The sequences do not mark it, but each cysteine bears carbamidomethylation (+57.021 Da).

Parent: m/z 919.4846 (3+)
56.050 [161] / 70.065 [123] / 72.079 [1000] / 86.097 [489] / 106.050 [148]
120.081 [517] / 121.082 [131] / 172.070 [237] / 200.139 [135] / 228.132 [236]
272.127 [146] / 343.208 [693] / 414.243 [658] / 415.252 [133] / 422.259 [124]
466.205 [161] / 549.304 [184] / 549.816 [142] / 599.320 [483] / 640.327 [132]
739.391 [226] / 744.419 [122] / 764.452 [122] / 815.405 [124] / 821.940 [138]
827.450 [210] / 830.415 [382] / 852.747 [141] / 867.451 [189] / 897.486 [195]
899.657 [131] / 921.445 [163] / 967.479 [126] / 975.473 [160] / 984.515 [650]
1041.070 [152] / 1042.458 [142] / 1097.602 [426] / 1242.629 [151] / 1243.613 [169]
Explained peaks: y3 +PAR = 343.208, y4 +A = 414.243, y6 +GQ = 599.320, y9 +ANL = 897.486, y10 +S = 984.515, y11 +L = 1097.602, y11(2+) = 549.304, b3 +AGV = 228.132, b7 = 640.327, b8 +V = 739.391, b9 +Q = 867.451, b12 +EVF = 1242.629, y10-17 = 967.479, a3 = 200.139, internal GN = 172.070, internal FFGN = 466.205, immonium P = 70.065, immonium V = 72.079, immonium L/I = 86.097, immonium F = 120.081
ID: AGVDPSLVQEVFFGNVLSANLGQAPAR
Assignment confidence: highly likely
Mass error: +1.0 ppm; Matched intensity: 69%; Backbone bonds with an ion: 11 of 26; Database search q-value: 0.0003; Precursor neutral mass: 2755.432 Da; Order taken from the database: A1-V3, D4-L7, E10-F12, F13-V16, A19-L21, G22-Q23, P25-R27

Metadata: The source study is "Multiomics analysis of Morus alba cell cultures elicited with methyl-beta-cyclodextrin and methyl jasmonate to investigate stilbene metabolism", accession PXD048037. Sample: Morus alba. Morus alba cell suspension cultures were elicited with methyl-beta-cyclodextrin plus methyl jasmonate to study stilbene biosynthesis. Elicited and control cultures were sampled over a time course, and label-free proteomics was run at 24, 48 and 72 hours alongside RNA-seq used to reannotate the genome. The sample: material: suspension culture cells; extract: total protein, phenol extraction, tryptic digest. Proteins were subjected to digestion with trypsin. Note that the data were acquired on 6550 iFunnel Q-TOF LC/MS with CID fragmentation.